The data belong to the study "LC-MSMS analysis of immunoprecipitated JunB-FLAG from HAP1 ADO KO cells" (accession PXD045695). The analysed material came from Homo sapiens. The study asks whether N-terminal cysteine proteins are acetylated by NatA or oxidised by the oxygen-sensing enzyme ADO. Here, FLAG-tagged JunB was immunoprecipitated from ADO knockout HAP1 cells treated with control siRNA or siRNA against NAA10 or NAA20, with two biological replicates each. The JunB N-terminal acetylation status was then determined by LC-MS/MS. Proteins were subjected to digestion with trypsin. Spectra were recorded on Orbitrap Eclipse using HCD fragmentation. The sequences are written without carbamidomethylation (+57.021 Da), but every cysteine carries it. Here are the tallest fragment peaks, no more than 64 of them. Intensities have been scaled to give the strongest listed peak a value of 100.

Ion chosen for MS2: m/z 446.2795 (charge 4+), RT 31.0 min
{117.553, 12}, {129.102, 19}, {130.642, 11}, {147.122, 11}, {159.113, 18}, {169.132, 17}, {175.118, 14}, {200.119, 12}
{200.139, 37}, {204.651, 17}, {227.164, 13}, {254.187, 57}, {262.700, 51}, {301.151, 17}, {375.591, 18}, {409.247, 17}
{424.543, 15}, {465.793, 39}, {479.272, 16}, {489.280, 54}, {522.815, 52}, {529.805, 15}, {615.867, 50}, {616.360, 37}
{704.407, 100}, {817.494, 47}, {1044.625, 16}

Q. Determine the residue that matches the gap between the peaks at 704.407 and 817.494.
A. That is a gap of 113.087, so it matches leucine or isoleucine (L/I) (residue mass 113.084).

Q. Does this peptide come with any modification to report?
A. Modifications to report: none.

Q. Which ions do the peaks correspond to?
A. 175.118 y1, 489.280 y4, 704.407 y6, 817.494 y7, 409.247 y7^2+, 465.793 y8^2+, 1044.625 y9, 522.815 y9^2+, 615.867 y11^2+, 129.102 b2^2+, 227.164 b4^2+, 301.151 int. SVN

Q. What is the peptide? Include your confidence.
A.
* KKVPVSVNLLSKNLSR 99%

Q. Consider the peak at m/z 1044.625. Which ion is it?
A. The annotation at m/z 1044.625 is y9, which stands for the last 9 residues (NLLSKNLSR), charge 1+.

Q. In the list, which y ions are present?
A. y1, y4, y6, y7, y8, y9 and y11.

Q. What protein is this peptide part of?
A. Ribosomal L1 domain-containing protein 1 (RSL1D1, O76021), residues 177 to 192.